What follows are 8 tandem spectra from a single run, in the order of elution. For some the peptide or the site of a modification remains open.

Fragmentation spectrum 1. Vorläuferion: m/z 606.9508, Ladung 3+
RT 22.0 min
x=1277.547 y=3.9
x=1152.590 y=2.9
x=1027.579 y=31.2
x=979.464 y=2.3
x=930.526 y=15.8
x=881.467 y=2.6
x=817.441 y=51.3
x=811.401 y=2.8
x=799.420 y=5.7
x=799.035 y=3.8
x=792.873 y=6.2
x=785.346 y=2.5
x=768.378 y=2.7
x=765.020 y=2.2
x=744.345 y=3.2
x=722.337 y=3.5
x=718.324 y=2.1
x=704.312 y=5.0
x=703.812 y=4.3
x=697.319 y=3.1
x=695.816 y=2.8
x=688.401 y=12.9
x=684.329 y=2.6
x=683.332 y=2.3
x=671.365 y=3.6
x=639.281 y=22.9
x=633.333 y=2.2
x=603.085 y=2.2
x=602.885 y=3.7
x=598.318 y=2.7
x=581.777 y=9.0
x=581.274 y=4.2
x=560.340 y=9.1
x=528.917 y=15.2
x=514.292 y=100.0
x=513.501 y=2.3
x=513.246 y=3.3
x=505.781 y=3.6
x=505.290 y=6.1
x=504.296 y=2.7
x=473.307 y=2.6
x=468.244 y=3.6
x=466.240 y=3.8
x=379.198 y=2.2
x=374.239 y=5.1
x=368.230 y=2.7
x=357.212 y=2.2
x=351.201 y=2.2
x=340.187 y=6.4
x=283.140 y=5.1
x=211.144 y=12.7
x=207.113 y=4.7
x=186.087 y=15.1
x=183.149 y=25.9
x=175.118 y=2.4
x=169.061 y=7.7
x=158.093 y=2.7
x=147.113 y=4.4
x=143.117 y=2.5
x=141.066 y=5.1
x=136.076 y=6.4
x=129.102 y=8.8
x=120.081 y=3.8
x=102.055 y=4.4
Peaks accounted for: [(147.113, "y1"), (785.346, "y6"), (1277.547, "y10"), (639.281, "y10²⁺"), (695.816, "y11²⁺"), (744.345, "y12²⁺"), (792.873, "y13²⁺"), (528.917, "y13³⁺"), (768.378, "b7"), (129.102, "y1-H2O"), (207.113, "a2"), (102.055, "imm. E"), (136.076, "imm. Y")]
Suggested sequence: YAPPIPEEHDSYC[Propionamide]VK
Estimated probability: 35%
Also possible: none in contention
Precursor neutral mass: 1817.831 Da

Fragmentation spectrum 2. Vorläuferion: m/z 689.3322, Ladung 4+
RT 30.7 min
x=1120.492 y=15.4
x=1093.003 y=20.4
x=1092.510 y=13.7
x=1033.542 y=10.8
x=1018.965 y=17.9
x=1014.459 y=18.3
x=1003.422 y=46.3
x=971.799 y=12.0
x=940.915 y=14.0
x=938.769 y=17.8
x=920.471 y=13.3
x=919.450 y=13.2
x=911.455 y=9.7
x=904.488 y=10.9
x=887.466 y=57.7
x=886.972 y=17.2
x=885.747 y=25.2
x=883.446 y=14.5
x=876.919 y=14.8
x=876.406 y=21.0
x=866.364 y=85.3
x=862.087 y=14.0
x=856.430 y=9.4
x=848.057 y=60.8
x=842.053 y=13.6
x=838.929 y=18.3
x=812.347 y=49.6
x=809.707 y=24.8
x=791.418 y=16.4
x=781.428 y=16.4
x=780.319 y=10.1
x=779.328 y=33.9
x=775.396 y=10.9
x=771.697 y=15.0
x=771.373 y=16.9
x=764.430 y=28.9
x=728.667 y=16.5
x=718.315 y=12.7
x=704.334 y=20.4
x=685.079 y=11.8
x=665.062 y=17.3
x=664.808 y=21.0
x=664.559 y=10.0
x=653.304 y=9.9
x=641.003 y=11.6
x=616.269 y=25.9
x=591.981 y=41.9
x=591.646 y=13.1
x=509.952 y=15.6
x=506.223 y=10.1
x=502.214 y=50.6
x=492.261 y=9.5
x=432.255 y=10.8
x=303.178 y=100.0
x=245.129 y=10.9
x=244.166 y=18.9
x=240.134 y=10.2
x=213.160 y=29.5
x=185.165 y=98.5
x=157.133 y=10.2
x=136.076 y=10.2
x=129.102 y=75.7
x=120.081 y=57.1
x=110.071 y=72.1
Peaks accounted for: [(303.178, "y2"), (616.269, "y5"), (779.328, "y6"), (866.364, "y7"), (1003.422, "y8"), (502.214, "y8²⁺"), (718.315, "y12²⁺"), (812.347, "y14²⁺"), (876.406, "y15²⁺"), (940.915, "y16²⁺"), (1018.965, "y18²⁺"), (1092.510, "y19²⁺"), (728.667, "y19³⁺"), (771.373, "y20³⁺"), (809.707, "y21³⁺"), (848.057, "y22³⁺"), (885.747, "y23³⁺"), (664.559, "y23⁴⁺"), (213.160, "b2"), (775.396, "b7"), (185.165, "a2"), (685.079, "precursor-NH3⁴⁺"), (506.223, "internal-DDKF"), (110.071, "imm. H"), (120.081, "imm. F"), (136.076, "imm. Y"), (664.808, "y23⁴⁺ isotope"), (665.062, "y23⁴⁺ 2nd isotope"), (1093.003, "y19²⁺ isotope")]
Suggested sequence: VLDDKFGVEKGMMSTIHSYTN[Ammonia-loss]DQR
Estimated probability: 40%
Also possible: none in contention
Precursor neutral mass: 2753.300 Da

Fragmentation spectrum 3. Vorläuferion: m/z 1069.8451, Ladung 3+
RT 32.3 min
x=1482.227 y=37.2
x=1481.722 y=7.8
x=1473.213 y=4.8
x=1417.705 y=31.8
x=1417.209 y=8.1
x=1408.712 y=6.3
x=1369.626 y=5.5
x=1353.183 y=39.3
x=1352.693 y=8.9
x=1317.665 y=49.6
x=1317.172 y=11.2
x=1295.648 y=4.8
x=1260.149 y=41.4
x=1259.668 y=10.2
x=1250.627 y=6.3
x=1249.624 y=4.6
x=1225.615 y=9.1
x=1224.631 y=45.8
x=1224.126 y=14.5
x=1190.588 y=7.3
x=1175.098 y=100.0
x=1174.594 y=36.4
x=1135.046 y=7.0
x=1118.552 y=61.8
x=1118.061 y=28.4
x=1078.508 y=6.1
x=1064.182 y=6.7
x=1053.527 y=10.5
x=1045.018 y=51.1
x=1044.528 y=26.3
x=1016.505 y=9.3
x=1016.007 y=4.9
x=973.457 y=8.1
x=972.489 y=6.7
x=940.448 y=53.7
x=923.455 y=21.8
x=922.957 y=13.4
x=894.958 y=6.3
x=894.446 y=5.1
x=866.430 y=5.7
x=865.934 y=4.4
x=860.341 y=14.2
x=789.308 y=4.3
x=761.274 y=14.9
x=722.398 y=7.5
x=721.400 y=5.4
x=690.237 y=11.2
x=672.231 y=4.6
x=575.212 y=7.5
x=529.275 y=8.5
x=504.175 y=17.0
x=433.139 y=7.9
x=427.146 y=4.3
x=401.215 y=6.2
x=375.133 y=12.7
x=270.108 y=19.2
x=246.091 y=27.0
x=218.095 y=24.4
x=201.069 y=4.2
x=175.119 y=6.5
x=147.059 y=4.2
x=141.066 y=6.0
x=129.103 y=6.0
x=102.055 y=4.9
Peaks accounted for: [(175.119, "y1"), (401.215, "y3"), (529.275, "y4"), (940.448, "y8"), (1053.527, "y9"), (1190.588, "y10"), (865.934, "y14²⁺"), (894.446, "y15²⁺"), (922.957, "y16²⁺"), (972.489, "y17²⁺"), (1016.007, "y18²⁺"), (1044.528, "y19²⁺"), (1118.061, "y20²⁺"), (1174.594, "y21²⁺"), (1224.126, "y22²⁺"), (1317.172, "y24²⁺"), (1352.693, "y25²⁺"), (1417.209, "y26²⁺"), (1481.722, "y27²⁺"), (246.091, "b2"), (375.133, "b3"), (504.175, "b4"), (575.212, "b5"), (690.237, "b6"), (761.274, "b7"), (860.341, "b8"), (1250.627, "y23-H2O²⁺"), (1473.213, "y27-NH3²⁺"), (672.231, "b6-H2O"), (218.095, "a2"), (433.139, "internal-C[Propionamide]EE"), (102.055, "imm. E"), (866.430, "y14²⁺ isotope"), (923.455, "y16²⁺ isotope"), (1016.505, "y18²⁺ isotope"), (1175.098, "y21²⁺ isotope")]
Suggested sequence: AC[Propionamide]EEADAVLFGSVGGPKWEHLPANEQPER
Estimated probability: 75%
Also possible: none in contention
Precursor neutral mass: 3206.513 Da

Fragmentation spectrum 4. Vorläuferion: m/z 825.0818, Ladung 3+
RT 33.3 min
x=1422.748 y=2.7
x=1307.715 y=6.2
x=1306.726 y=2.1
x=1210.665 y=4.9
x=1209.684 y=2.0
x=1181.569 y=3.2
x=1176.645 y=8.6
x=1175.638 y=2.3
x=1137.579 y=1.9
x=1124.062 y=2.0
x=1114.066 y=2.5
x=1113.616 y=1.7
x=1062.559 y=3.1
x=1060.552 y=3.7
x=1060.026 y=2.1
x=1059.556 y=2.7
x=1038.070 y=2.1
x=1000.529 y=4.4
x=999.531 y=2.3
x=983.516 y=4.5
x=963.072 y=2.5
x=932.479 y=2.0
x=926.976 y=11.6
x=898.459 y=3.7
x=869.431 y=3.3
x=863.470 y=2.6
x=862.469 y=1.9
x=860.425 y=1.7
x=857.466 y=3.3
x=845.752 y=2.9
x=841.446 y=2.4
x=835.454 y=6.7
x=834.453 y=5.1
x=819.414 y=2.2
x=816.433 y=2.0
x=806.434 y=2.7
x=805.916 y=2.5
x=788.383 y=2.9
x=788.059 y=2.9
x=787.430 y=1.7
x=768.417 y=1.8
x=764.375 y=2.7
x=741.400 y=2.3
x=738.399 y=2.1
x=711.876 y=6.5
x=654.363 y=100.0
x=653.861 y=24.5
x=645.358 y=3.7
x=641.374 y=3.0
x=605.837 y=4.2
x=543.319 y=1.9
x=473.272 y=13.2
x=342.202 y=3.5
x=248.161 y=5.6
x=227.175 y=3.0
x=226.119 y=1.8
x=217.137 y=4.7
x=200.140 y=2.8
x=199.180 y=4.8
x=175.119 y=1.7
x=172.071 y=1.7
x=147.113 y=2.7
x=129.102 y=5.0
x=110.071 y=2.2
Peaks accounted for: [(175.119, "y1"), (857.466, "y7"), (200.140, "a2"), (819.414, "precursor-NH3³⁺"), (110.071, "imm. H")]
Suggested sequence: NLQETEHFFGLGDKPC[Propionamide]ALNLR
Estimated probability: 35%
Also possible: PVVRIRYSSWNLEDHLDNMK as its M+1 isotope - 10%
Precursor neutral mass: 2472.224 Da

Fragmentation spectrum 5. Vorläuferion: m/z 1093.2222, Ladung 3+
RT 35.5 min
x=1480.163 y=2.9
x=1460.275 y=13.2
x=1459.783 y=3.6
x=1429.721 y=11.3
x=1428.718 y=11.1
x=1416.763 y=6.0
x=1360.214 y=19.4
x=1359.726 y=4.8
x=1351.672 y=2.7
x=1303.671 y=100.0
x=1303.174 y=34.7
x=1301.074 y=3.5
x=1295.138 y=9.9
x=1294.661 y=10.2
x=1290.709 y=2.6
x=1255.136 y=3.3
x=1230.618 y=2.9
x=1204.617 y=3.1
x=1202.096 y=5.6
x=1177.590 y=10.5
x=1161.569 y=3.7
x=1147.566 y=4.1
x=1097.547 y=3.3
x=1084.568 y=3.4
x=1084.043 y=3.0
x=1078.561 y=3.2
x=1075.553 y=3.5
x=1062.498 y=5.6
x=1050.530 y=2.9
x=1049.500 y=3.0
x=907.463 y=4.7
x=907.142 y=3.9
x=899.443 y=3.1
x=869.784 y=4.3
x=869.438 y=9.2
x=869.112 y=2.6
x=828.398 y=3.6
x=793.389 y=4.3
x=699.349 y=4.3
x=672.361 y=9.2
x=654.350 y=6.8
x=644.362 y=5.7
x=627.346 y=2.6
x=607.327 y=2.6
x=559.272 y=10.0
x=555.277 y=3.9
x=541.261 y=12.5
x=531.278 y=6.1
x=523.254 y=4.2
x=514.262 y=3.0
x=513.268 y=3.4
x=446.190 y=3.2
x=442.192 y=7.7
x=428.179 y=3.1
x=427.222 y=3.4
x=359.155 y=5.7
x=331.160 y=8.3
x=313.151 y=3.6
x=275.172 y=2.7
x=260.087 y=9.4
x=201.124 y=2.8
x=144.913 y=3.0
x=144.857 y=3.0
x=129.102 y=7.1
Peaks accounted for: [(275.172, "y3"), (699.349, "y6"), (828.398, "y7"), (899.443, "y8"), (1062.498, "y9"), (1161.569, "y10"), (1428.718, "y13"), (907.463, "y16²⁺"), (1097.547, "y20²⁺"), (1204.617, "y22²⁺"), (1255.136, "y23²⁺"), (1303.671, "y24²⁺"), (1360.214, "y25²⁺"), (1416.763, "y26²⁺"), (1460.275, "y27²⁺"), (260.087, "b3"), (359.155, "b4"), (446.190, "b5"), (559.272, "b6"), (672.361, "b7"), (1084.568, "b11"), (129.102, "y1-H2O"), (1294.661, "y24-H2O²⁺"), (1295.138, "y24-NH3²⁺"), (1351.672, "y25-NH3²⁺"), (428.179, "b5-H2O"), (541.261, "b6-H2O"), (654.350, "b7-H2O"), (1050.530, "b21-NH3²⁺"), (531.278, "a6"), (644.362, "a7"), (201.124, "internal-SL"), (607.327, "internal-PTLTGH"), (1429.721, "y13 isotope")]
Suggested sequence: SDGVSLLPTLTGHADQ[Deamidated]QKPGIVYAEYNFAGK
Estimated probability: 45%
Also possible: SDGVSLLPTLTGHADQQ[Deamidated]KPGIVYAEYNFAGK - 45%
Protein: Sulfatase (Amuc_0451, B2UNH7) | Precursor neutral mass: 3276.645 Da

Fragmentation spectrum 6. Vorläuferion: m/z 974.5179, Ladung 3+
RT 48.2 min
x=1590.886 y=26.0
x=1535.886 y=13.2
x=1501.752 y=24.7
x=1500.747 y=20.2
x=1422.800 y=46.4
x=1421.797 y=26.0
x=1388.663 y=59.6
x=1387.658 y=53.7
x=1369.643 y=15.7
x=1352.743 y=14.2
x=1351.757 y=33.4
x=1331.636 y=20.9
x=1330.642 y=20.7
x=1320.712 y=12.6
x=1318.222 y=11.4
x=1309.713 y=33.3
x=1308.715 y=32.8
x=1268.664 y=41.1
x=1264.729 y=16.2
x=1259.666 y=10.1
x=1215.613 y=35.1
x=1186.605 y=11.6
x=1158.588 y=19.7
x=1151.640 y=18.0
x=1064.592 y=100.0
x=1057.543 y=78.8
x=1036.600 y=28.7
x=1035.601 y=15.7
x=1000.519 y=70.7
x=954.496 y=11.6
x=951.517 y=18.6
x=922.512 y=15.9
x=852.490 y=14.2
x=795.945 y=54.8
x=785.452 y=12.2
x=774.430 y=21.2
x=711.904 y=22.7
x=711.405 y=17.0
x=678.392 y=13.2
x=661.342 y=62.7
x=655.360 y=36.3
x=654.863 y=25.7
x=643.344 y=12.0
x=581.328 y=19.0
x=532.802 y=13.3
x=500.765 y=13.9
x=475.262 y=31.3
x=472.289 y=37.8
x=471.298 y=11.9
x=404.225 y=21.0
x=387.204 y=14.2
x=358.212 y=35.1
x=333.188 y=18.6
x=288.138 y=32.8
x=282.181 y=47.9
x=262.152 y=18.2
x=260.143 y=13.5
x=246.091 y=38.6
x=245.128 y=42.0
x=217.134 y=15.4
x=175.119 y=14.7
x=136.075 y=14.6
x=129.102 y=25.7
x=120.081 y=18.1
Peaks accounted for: [(175.119, "y1"), (262.152, "y2"), (333.188, "y3"), (404.225, "y4"), (475.262, "y5"), (661.342, "y6"), (774.430, "y7"), (1000.519, "y9"), (500.765, "y9²⁺"), (1057.543, "y10"), (1158.588, "y11"), (1215.613, "y12"), (1330.642, "y13"), (1387.658, "y14"), (1500.747, "y15"), (288.138, "b2"), (387.204, "b3"), (951.517, "b8"), (1064.592, "b9"), (532.802, "b9²⁺"), (581.328, "b10²⁺"), (1308.715, "b11"), (654.863, "b11²⁺"), (1421.797, "b12"), (711.405, "b12²⁺"), (1259.666, "b23²⁺"), (245.128, "y2-NH3"), (1369.643, "y14-H2O"), (260.143, "a2"), (1036.600, "a9"), (358.212, "internal-IPF"), (471.298, "internal-IPFI"), (643.344, "internal-PFIIGD"), (678.392, "internal-PDRPVI"), (120.081, "imm. F"), (655.360, "b11²⁺ isotope"), (711.904, "b12²⁺ isotope"), (1309.713, "b11 isotope"), (1331.636, "y13 isotope"), (1388.663, "y14 isotope"), (1501.752, "y15 isotope")]
Suggested sequence: LC[Propionamide]VPDRPVIPFIIGDGTGPEIWAAASR
Estimated probability: 75%
Also possible: none in contention
Precursor neutral mass: 2920.532 Da

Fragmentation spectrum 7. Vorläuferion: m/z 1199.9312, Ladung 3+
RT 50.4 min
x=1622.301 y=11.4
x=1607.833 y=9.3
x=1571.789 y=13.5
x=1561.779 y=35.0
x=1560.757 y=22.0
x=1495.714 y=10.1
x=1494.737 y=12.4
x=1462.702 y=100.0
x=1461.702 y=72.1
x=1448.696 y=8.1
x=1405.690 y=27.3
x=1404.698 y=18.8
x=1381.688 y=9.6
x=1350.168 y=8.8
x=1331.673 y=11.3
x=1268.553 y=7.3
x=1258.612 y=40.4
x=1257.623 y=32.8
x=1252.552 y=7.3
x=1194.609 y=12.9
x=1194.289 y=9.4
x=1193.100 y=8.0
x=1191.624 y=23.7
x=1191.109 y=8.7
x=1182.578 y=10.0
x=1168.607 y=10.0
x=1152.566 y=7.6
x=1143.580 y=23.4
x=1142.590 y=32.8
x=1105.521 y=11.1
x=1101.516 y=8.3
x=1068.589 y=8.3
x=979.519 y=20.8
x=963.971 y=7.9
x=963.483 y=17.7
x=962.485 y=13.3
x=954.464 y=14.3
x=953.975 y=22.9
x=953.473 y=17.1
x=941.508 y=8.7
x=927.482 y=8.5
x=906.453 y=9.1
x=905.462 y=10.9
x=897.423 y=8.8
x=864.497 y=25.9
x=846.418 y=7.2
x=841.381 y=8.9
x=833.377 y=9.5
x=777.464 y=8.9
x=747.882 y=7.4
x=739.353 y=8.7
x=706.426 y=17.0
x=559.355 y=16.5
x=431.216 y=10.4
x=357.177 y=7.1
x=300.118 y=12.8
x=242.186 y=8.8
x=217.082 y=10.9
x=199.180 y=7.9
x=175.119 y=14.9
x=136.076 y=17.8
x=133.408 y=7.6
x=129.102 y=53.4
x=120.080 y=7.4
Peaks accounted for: [(175.119, "y1"), (559.355, "y5"), (706.426, "y6"), (777.464, "y7"), (864.497, "y8"), (979.519, "y9"), (1142.590, "y10"), (1257.623, "y11"), (1404.698, "y12"), (1461.702, "y13"), (1560.757, "y14"), (1168.607, "b11"), (1331.673, "b12"), (1494.737, "b13"), (962.485, "y9-NH3"), (739.353, "b13-NH3²⁺"), (846.418, "b15-NH3²⁺"), (953.975, "b17-H2O²⁺"), (954.464, "b17-NH3²⁺"), (199.180, "a2"), (431.216, "internal-LTDT"), (120.080, "imm. F"), (136.076, "imm. Y"), (1405.690, "y12 isotope"), (1462.702, "y13 isotope")]
Suggested sequence: IIKPAVDNSDN[Deamidated]YYLTDTLVGFDYDSAFGTLIR
Estimated probability: 45%
Also possible: IIKPAVDN[Deamidated]SDNYYLTDTLVGFDYDSAFGTLIR - 35%
Precursor neutral mass: 3596.772 Da

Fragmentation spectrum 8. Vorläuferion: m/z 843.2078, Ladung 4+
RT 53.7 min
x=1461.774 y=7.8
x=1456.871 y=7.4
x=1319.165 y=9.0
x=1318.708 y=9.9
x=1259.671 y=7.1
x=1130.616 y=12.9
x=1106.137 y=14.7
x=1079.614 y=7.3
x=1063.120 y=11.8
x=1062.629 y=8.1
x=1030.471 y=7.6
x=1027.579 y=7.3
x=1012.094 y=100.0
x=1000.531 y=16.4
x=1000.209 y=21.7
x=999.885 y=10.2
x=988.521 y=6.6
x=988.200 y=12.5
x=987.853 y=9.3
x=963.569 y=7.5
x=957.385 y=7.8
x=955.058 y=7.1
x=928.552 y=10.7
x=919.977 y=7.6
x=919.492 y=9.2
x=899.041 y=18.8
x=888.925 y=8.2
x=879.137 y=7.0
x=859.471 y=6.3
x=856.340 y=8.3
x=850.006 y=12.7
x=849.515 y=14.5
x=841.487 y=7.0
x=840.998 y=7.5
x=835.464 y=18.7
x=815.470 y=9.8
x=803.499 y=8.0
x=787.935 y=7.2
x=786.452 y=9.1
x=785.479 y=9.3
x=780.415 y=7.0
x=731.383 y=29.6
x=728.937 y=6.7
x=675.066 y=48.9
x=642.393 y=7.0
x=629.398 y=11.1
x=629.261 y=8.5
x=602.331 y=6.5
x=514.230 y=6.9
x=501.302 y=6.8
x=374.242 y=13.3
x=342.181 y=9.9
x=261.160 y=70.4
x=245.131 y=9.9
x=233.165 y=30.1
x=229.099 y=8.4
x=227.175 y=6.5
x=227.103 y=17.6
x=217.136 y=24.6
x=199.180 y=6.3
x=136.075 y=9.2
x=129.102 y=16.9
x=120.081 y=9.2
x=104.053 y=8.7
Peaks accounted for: no ion series assigned
Suggested sequence: no confident match
Precursor neutral mass: 3368.802 Da

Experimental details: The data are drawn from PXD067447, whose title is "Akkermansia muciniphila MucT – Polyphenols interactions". In terms of species, the sample is from Akkermansia muciniphila ATCC BAA-835. Sample conditions: strain: MucT (ATCC BAA-835); material: cells; medium: basal medium; treatment: vehicle control; time: 12 h. Proteins were digested with trypsin. Spectra were recorded on Orbitrap Exploris 480 using HCD fragmentation.